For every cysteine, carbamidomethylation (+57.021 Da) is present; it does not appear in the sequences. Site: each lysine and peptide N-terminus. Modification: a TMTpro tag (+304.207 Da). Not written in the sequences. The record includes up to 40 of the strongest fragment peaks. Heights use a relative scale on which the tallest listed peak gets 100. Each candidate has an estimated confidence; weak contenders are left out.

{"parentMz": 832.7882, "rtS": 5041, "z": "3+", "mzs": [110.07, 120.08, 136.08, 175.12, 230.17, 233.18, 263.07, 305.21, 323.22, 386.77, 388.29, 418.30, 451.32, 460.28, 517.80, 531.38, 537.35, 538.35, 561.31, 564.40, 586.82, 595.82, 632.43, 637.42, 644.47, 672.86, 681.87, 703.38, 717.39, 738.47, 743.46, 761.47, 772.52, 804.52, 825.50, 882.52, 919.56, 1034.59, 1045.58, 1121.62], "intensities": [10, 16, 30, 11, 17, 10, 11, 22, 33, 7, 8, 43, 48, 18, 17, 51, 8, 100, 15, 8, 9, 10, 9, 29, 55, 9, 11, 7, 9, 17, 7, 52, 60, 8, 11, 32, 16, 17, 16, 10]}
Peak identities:
- 538.35: y2
- 772.52: b4
- 644.47: b3
- 531.38: b2
- 451.32: y1
- 418.30: b1
- 882.52: y6
- 136.08: imm. Y
- 637.42: y3
- 305.21: tag ion
- 738.47: y4
- 1034.59: b6
- 919.56: b5
- 1045.58: y7
- 825.50: y5
- 263.07: internal-M(ox)D
- 1121.62: b7
Candidate: LLLQM(ox)DSSATAYGSTVSK (prob. 99%)
Modifications: oxidation on M5; Chemical formula: C96[13C]14H184N22[15N]4O36S; Theoretical neutral mass: 2495.3438 Da; Error: -0.4 ppm; Share of listed intensity explained: 65%; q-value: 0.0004; Protein: Apolipoprotein B-100 (APOB, P04114); Residues: 1146-1163; Protein's organism: Homo sapiens; Precursor neutral mass: 2495.343 Da

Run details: Organism(s): Homo sapiens. Proteolysis was carried out with trypsin. Acquired on Orbitrap Exploris 480 with HCD.